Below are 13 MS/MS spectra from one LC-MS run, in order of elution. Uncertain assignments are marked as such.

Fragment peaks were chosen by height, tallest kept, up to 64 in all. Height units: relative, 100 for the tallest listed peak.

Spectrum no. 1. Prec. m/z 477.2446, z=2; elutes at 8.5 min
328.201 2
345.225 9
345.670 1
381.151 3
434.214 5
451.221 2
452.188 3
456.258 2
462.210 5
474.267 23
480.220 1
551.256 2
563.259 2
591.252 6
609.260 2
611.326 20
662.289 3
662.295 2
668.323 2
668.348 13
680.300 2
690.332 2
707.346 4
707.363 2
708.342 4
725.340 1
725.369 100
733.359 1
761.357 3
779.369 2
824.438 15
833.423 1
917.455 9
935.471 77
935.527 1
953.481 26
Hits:
1) EVGGHEAVR (0.99)
PTMs: none
Error: +2.1 ppm
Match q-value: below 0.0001
Identified fragments: 328.201 (y3-NH3), 345.225 (y3), 381.151 (int GGHE), 456.258 (y4-H2O), 462.210 (b5-H2O), 474.267 (y4), 480.220 (b5), 591.252 (b6-H2O), 609.260 (b6), 611.326 (y5), 662.289 (b7-H2O), 668.348 (y6), 680.300 (b7), 707.363 (y7-H2O), 708.342 (y7-NH3), 725.369 (y7), 761.357 (b8-H2O), 779.369 (b8), 824.438 (y8), 953.481 (precursor)

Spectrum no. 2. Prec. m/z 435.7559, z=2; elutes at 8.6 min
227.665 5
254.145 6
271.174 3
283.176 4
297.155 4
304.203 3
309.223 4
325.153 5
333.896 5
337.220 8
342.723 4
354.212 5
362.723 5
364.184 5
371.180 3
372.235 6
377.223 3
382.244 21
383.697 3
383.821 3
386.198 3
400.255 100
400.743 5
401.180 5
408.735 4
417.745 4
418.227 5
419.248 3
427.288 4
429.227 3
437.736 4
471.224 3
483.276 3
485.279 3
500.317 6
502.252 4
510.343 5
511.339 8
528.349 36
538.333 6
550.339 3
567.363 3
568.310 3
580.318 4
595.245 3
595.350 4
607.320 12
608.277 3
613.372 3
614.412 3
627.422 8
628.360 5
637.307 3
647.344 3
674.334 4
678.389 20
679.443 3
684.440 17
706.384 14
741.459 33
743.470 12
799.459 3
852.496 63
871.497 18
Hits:
1) EGGVKPGVK (0.99)
PTMs: none
Error: +0.2 ppm
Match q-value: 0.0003
Identified fragments: 283.176 (int KPG), 325.153 (b4-H2O), 342.723 (y7²⁺), 362.723 (y8-NH3²⁺), 382.244 (y4-H2O), 400.255 (y4), 528.349 (y5), 568.310 (b6), 607.320 (b7-H2O), 627.422 (y6), 684.440 (y7), 706.384 (b8-H2O), 741.459 (y8)

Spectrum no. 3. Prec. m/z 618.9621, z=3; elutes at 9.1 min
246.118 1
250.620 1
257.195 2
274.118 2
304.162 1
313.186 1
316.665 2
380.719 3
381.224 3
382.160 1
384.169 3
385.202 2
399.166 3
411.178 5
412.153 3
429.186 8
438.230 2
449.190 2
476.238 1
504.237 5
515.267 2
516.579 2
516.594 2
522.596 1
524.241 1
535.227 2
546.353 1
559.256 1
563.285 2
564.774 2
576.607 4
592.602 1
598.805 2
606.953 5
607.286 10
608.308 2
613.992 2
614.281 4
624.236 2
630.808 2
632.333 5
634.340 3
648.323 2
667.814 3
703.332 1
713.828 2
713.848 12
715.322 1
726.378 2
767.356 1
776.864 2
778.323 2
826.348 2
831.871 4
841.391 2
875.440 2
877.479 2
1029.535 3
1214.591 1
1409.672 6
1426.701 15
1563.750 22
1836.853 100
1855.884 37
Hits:
1) QYHPDANPGDKKAEER (0.99)
PTMs: none
Error: -0.6 ppm
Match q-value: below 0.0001
Identified fragments: 274.118 (b2-H2O), 304.162 (y2), 380.719 (y6²⁺), 411.178 (b3-H2O), 429.186 (b3), 438.230 (y7²⁺), 504.237 (y4), 515.267 (y9²⁺), 563.285 (y10-H2O²⁺), 598.805 (y11-H2O²⁺), 624.236 (b5-NH3), 632.333 (y5), 667.814 (b12-NH3²⁺), 703.332 (b13-NH3²⁺), 713.848 (y13²⁺), 767.356 (b14-H2O²⁺), 826.348 (b7), 831.871 (b15-H2O²⁺), 1029.535 (y9), 1214.591 (y11), 1409.672 (y13-NH3), 1426.701 (y13), 1563.750 (y14)

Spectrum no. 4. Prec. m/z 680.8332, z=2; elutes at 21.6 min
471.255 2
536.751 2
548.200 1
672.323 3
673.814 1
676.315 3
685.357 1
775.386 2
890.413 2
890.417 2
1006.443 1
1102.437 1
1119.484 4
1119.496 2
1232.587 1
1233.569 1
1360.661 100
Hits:
1) KLNDDVSNWGGR (0.90)
PTMs: none
Error: -0.9 ppm
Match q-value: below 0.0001
Identified fragments: 471.255 (b4), 536.751 (b9²⁺), 672.323 (precursor-NH3²⁺), 676.315 (y6), 685.357 (b6), 775.386 (y7), 890.413 (y8), 1102.437 (y10-NH3), 1119.484 (y10), 1232.587 (y11), 1360.661 (precursor)

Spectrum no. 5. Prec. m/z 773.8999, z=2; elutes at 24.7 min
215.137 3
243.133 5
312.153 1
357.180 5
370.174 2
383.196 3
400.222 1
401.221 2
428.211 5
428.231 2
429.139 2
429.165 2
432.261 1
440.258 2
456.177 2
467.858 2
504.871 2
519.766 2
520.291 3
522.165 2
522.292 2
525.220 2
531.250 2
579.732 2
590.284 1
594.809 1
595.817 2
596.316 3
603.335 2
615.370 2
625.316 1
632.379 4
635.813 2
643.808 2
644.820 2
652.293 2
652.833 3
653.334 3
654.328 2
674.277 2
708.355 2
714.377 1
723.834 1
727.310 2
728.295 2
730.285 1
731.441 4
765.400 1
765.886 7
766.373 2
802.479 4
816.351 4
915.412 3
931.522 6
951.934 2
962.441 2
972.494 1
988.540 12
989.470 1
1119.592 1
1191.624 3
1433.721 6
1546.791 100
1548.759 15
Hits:
1) LENAMGEAVISREK (0.99)
PTMs: none
Error: +2.0 ppm
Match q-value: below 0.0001
Identified fragments: 215.137 (a2), 243.133 (b2), 357.180 (b3), 400.222 (a4), 428.211 (b4), 432.261 (y3), 595.817 (y11²⁺), 632.379 (y5), 652.833 (y12²⁺), 653.334 (y12²⁺ M+1), 708.355 (y13-H2O²⁺), 727.310 (b7-H2O), 728.295 (b7-NH3), 731.441 (y6), 802.479 (y7), 816.351 (b8), 915.412 (b9), 931.522 (y8), 988.540 (y9), 1119.592 (y10), 1433.721 (y13), 1546.791 (precursor)

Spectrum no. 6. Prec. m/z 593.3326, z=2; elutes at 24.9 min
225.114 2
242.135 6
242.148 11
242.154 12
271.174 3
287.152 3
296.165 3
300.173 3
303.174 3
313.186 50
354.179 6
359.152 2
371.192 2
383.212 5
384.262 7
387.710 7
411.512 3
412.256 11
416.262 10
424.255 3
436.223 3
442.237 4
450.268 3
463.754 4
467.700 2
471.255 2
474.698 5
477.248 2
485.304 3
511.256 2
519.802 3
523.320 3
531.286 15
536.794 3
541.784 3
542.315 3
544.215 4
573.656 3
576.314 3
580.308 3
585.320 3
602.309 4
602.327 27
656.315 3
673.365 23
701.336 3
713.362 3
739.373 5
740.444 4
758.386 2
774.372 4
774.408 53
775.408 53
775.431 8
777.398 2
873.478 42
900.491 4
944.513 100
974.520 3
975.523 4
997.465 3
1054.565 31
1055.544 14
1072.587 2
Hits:
1) LQAVTAADIQR (0.99)
PTMs: none
Error: -0.6 ppm
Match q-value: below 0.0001
Identified fragments: 242.148 (b2), 296.165 (b3-NH3), 303.174 (y2), 313.186 (b3), 371.192 (int AADI), 384.262 (a4), 387.710 (y7²⁺), 412.256 (b4), 416.262 (y3), 463.754 (y9-H2O²⁺), 531.286 (y4), 536.794 (y10²⁺), 602.327 (y5), 673.365 (y6), 774.408 (y7), 775.408 (y7 M+1), 873.478 (y8), 944.513 (y9), 1054.565 (y10-H2O), 1055.544 (y10-NH3), 1072.587 (y10)

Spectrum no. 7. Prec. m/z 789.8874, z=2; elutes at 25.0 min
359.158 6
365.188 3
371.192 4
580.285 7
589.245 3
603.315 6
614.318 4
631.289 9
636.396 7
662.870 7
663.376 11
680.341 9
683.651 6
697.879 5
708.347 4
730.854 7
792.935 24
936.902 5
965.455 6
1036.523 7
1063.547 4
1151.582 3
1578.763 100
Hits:
1) GEIDKAVADDTVSMK (0.60)
2) other (0.40)
Identified fragments: 365.188 (y3), 614.318 (b6), 680.341 (y6), 965.455 (y9), 1578.763 (precursor)

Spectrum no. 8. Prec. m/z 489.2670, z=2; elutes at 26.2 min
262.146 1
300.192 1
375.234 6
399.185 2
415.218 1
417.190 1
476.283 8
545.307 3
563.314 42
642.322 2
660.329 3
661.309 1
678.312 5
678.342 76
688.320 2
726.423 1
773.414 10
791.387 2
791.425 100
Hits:
1) SVLDSTLSR (0.99)
PTMs: none
Error: +0.5 ppm
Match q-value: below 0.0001
Identified fragments: 300.192 (b3), 375.234 (y3), 415.218 (b4), 476.283 (y4), 545.307 (y5-H2O), 563.314 (y5), 660.329 (y6-H2O), 661.309 (y6-NH3), 678.342 (y6), 773.414 (y7-H2O), 791.425 (y7)

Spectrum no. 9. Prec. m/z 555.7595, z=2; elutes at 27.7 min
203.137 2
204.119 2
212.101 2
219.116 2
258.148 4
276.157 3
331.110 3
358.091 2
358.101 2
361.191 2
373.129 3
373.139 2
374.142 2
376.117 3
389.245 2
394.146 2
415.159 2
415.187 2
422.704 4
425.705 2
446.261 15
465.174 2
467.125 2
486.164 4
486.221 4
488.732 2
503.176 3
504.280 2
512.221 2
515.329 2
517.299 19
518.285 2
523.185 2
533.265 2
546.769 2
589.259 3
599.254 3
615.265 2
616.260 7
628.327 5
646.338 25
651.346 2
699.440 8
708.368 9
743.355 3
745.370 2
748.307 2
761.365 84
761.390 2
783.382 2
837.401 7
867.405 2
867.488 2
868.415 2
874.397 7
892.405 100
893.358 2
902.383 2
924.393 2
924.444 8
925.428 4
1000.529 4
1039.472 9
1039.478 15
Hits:
1) AFMDEAGIEK (0.99)
PTMs: none
Error: -1.7 ppm
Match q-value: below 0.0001
Identified fragments: 219.116 (b2), 258.148 (y2-H2O), 276.157 (y2), 373.139 (int DEAG), 376.117 (int MDE), 389.245 (y3), 394.146 (int FMD), 446.261 (y4), 465.174 (b4), 517.299 (y5), 523.185 (int FMDE), 628.327 (y6-H2O), 646.338 (y6), 743.355 (y7-H2O), 761.365 (y7), 874.397 (y8-H2O), 892.405 (y8), 1039.478 (y9)
Probably mixed in: SVSEGFDTLR, charge 2, m/z 555.77; its peaks: 504.280 (y4), 651.346 (y5), 708.368 (y6), 924.444 (y8)

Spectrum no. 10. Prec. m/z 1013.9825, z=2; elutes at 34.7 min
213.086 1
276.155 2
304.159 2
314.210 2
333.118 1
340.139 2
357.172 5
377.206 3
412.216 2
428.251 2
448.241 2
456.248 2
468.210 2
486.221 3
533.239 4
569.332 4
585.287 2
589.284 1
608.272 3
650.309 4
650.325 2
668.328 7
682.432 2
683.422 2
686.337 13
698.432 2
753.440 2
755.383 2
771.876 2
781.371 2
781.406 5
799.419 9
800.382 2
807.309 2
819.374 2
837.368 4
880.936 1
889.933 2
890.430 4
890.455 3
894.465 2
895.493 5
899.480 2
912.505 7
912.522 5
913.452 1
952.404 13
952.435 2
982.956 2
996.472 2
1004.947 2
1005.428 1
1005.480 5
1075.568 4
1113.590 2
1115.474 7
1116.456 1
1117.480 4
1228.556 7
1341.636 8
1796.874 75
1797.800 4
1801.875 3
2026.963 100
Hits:
1) ETPGTTVLLYDQTC(+57.02)ATEK (0.99)
PTMs: carbamidomethylation on C14
Error: -3.0 ppm
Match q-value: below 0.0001
Identified fragments: 213.086 (b2-H2O), 276.155 (y2), 314.210 (int TVL), 377.206 (y3), 448.241 (y4), 456.248 (int PGTTV), 468.210 (b5-H2O), 486.221 (b5), 569.332 (int PGTTVL), 608.272 (y5), 668.328 (b7-H2O), 686.337 (b7), 781.406 (b8-H2O), 799.419 (b8), 819.374 (y7-H2O), 837.368 (y7), 889.933 (y16-H2O²⁺), 890.430 (y16-NH3²⁺), 912.505 (b9), 952.404 (y8), 1005.480 (precursor-NH3²⁺), 1075.568 (b10), 1115.474 (y9), 1228.556 (y10), 1341.636 (y11), 1796.874 (y16), 2026.963 (precursor)

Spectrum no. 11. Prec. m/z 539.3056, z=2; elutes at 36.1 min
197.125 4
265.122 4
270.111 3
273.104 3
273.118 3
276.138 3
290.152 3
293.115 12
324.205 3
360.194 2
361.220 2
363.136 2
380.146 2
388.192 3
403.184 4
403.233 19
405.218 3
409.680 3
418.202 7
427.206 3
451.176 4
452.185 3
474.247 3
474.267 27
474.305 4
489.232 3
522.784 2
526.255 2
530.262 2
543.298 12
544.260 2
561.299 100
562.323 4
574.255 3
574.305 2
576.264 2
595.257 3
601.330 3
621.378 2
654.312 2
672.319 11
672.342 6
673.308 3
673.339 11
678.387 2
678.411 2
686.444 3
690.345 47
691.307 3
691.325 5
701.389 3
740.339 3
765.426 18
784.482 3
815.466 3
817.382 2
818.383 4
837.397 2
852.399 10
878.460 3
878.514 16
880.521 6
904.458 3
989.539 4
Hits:
1) AQLSGFLVSR (0.90)
PTMs: none
Error: -1.1 ppm
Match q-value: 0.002
Identified fragments: 361.220 (y3), 474.305 (y4), 621.378 (y5), 678.387 (y6), 765.426 (y7), 878.514 (y8), 989.539 (y9-NH3)

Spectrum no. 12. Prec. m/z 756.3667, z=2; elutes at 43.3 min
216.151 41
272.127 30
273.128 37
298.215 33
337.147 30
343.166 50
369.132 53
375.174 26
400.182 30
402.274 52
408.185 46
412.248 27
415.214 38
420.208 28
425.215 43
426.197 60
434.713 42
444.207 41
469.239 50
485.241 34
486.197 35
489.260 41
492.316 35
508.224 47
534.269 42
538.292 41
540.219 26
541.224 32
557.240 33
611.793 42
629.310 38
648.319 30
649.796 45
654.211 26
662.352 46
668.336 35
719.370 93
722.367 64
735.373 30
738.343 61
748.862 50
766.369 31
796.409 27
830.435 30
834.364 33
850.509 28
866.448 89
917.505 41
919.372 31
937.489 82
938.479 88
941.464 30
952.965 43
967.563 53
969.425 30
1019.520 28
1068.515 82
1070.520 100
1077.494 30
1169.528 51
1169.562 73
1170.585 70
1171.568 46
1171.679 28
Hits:
1) EAAATMAFGMEALAK (0.99)
PTMs: none
Error: +1.9 ppm
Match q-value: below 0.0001
Identified fragments: 272.127 (b3), 343.166 (b4), 402.274 (y4), 425.215 (y8-NH3²⁺), 426.197 (b5-H2O), 444.207 (b5), 469.239 (y9²⁺), 557.240 (b6-H2O), 611.793 (y12-H2O²⁺), 662.352 (y6), 719.370 (y7), 866.448 (y8), 937.489 (y9), 1068.515 (y10), 1169.562 (y11)

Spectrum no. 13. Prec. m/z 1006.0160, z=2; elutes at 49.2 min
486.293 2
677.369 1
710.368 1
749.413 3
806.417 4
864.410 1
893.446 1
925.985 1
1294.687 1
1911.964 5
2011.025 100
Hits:
1) VPFGLYAEQLSGSAFTAPR (0.60)
2) other (0.40)
Identified fragments: 677.369 (b6), 806.417 (y8), 893.446 (y9), 1911.964 (y18), 2011.025 (precursor)

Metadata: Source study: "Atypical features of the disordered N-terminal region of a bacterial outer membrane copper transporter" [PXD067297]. The sample was obtained from Caulobacter vibrioides NA1000. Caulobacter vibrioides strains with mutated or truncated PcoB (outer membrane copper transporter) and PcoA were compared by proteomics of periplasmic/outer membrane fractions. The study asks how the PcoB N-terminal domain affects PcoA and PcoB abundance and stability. The sample: strain: NA1000; medium: PYE. The peptides come from proteins digested with trypsin. The instrument was timsTOF Pro.